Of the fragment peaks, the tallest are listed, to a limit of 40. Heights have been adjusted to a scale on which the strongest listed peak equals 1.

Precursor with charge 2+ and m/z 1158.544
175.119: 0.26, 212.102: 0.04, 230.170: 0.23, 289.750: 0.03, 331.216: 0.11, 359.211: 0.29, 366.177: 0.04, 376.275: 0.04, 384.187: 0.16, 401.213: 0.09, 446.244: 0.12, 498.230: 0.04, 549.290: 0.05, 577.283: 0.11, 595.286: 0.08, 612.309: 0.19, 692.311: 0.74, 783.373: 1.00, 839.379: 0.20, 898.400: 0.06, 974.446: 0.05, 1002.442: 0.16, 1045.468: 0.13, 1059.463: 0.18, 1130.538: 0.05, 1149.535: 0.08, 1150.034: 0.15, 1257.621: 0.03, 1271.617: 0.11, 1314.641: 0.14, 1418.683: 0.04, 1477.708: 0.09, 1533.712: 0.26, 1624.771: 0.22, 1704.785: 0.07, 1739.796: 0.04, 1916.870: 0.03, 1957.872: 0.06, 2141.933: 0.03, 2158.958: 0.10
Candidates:
1. [TMT6plex]-ESMDFYGVIFDGNPNPER: near certain
PTMs: a TMT 6/10/11-plex tag on the N-terminus
Monoisotopic mass: 2315.0731 Da
Explained intensity: 95%
Precursor neutral mass: 2315.073 Da
Marked peaks:
- y_1, 175.119
- internal NP, 212.102
- cleaved tag, 230.170
- a_1, 331.216
- b_1, 359.211
- y_3-NH3, 384.187
- y_3, 401.213
- b_2, 446.244
- y_4-NH3, 498.230
- a_3, 549.290
- b_3, 577.283
- y_5-NH3, 595.286
- y_5, 612.309
- b_4, 692.311
- y_7, 783.373
- b_5, 839.379
- y_8, 898.400
- a_6, 974.446
- b_6, 1002.442
- y_9, 1045.468
- b_7, 1059.463
- p-H2O++, 1149.535
- p-NH3++, 1150.034
- y_11, 1257.621
- b_9, 1271.617
- y_12, 1314.641
- b_10, 1418.683
- y_13, 1477.708
- b_11, 1533.712
- y_14, 1624.771
- b_13, 1704.785
- y_15, 1739.796
- y_17, 1957.872

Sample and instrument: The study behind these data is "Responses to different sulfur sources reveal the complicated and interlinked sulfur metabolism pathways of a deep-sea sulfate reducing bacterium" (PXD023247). Biological source: Oceanidesulfovibrio marinus. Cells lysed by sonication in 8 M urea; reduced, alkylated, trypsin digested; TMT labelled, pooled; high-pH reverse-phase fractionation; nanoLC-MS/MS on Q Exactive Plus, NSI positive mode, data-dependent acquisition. Recorded for this sample: run type: fraction series; strain: CS1; material: cells. Cleaved with trypsin. The instrument in this experiment was Q Exactive Plus; ions were fragmented by HCD.